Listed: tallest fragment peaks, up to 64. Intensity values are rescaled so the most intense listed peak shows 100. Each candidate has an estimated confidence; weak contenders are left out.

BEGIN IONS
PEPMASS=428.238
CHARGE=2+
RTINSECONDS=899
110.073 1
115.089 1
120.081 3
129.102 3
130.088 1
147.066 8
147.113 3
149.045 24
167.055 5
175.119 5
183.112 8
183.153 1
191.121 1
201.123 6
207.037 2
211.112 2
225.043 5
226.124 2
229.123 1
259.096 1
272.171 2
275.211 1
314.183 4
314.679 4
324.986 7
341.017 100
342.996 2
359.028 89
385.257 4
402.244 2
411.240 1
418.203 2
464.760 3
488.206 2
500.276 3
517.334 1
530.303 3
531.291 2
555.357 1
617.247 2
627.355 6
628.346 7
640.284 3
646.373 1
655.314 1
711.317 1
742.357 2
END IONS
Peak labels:
y1 +R	175.119
y3 +LN	402.244
y4 +Q	530.303
y5 +P	627.355
y5 2+	314.183
a2	201.123
Sequence: EVPQLNR
Confidence: strong
Mods: none
Formula: C36H62N12O12
Calculated monoisotopic mass: 854.4610 Da
Explained intensity: 7%
Protein match: Transferrin receptor protein 1 (TFRC, A0AAA9U1C1)
Organism: Bos taurus
Residues the ladder does not order: E1-V2, L5-N6

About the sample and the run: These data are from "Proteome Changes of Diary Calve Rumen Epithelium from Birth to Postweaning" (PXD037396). Sample source (organism): Bos taurus. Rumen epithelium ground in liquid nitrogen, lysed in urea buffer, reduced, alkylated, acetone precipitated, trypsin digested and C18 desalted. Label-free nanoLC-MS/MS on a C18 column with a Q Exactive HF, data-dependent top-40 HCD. Experimental condition: strain: Holstein; material: rumen epithelium. The proteins underwent trypsin digestion. The measurements used Q Exactive HF as the mass spectrometer and HCD for fragmentation.